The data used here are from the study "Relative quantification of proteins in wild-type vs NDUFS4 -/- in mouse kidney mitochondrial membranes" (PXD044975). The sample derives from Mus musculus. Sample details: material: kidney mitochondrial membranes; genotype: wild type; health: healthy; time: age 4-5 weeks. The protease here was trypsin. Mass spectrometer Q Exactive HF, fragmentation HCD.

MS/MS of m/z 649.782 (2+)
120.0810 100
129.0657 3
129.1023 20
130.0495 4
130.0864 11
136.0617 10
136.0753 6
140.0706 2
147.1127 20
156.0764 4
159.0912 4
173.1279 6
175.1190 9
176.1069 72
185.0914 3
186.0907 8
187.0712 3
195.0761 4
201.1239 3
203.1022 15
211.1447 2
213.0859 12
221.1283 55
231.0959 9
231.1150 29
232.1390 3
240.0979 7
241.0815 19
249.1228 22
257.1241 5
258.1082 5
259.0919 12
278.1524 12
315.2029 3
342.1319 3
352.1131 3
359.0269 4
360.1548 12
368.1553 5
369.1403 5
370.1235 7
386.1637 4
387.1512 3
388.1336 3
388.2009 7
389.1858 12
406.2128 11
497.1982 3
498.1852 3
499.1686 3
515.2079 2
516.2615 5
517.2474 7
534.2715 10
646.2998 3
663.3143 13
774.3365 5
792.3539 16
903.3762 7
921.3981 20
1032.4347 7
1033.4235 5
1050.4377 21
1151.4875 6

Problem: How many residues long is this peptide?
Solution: 10 amino acid residues.

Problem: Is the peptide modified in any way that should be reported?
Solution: No, nothing to report.

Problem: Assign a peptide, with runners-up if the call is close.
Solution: FTEEEEQQMK
Certainty: 99%

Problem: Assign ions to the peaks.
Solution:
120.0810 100 imm. F
129.0657 3 unassigned
129.1023 20 y1-H2O
130.0495 4 unassigned
130.0864 11 y1-NH3
136.0617 10 unassigned
136.0753 6 unassigned
140.0706 2 unassigned
147.1127 20 y1
156.0764 4 unassigned
159.0912 4 unassigned
173.1279 6 unassigned
175.1190 9 unassigned
176.1069 72 unassigned
185.0914 3 unassigned
186.0907 8 unassigned
187.0712 3 unassigned
195.0761 4 unassigned
201.1239 3 unassigned
203.1022 15 int(TE-CO)
211.1447 2 unassigned
213.0859 12 int(TE-H2O)
221.1283 55 a2
231.0959 9 int(TE)
231.1150 29 b2-H2O
232.1390 3 unassigned
240.0979 7 int(EQ-H2O)
241.0815 19 int(EE-H2O)
249.1228 22 b2
257.1241 5 int(QQ)
258.1082 5 int(EQ)
259.0919 12 int(EE)
278.1524 12 y2
315.2029 3 unassigned
342.1319 3 unassigned
352.1131 3 unassigned
359.0269 4 unassigned
360.1548 12 b3-H2O
368.1553 5 int(EQQ-H2O)
369.1403 5 int(EEQ-H2O)
370.1235 7 int(EEE-H2O)
386.1637 4 int(EQQ)
387.1512 3 int(EEQ)
388.1336 3 int(EEE)
388.2009 7 y3-H2O
389.1858 12 y3-NH3
406.2128 11 y3
497.1982 3 unassigned
498.1852 3 unassigned
499.1686 3 unassigned
515.2079 2 int(EEQQ)
516.2615 5 y4-H2O
517.2474 7 y4-NH3
534.2715 10 y4
646.2998 3 unassigned
663.3143 13 y5
774.3365 5 y6-H2O
792.3539 16 y6
903.3762 7 y7-H2O
921.3981 20 y7
1032.4347 7 y8-H2O
1033.4235 5 y8-NH3
1050.4377 21 y8
1151.4875 6 y9